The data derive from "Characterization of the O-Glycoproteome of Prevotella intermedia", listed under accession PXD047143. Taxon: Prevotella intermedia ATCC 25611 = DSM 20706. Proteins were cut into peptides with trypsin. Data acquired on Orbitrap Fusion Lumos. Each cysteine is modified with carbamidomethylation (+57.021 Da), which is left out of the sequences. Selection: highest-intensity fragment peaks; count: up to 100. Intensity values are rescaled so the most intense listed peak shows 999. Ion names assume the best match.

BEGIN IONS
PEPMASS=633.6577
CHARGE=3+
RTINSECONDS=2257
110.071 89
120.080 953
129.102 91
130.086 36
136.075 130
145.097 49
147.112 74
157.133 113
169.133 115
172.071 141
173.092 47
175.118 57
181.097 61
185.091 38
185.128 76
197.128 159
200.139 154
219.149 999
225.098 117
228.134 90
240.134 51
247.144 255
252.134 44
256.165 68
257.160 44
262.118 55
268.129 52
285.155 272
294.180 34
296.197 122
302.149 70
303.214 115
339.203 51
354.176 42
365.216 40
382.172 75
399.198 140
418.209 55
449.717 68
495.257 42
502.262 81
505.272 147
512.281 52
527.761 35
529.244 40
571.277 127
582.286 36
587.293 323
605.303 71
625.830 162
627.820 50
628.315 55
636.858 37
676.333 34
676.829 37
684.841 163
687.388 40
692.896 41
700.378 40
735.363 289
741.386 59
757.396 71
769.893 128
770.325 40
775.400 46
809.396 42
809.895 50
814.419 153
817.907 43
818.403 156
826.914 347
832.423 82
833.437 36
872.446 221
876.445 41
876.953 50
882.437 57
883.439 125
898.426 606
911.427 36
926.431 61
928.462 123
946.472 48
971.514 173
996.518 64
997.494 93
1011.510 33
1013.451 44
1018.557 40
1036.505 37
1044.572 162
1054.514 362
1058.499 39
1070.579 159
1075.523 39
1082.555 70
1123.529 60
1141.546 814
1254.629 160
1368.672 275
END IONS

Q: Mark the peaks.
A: 147.112 (y1); 303.214 (y2); 505.272 (y4); 735.363 (y6); 898.426 (y7); 449.717 (y7++); 997.494 (y8); 1054.514 (y9); 527.761 (y9++); 1141.546 (y10); 571.277 (y10++); 1254.629 (y11); 627.820 (y11++); 1368.672 (y12); 684.841 (y12++); 741.386 (y13++); 769.893 (y14++); 826.914 (y15++); 876.445 (y16++); 247.144 (b2); 418.209 (b4); 129.102 (y1-H2O); 130.086 (y1-NH3); 1036.505 (y9-H2O); 1123.529 (y10-H2O); 676.333 (y12-NH3++); 817.907 (y15-H2O++); 818.403 (y15-NH3++); 219.149 (a2); 172.071 (int NG); 200.139 (int IN-CO); 228.134 (int IN); 285.155 (int NGI); 399.198 (int NGIN); 120.080 (Imm-F); 136.075 (Imm-Y); 676.829 (y12-NH3++ 13C); 876.953 (y16++ 13C)

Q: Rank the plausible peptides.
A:
#1 FVNGINISGVYTESDRK (prob. 99%)

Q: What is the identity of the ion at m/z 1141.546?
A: The peak at m/z 1141.546 is the ion y10, which here means the last 10 residues (SGVYTESDRK), charge 1+.

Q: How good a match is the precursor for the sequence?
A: Calculation gives m/z 633.6584, hence an error of -1.1 ppm.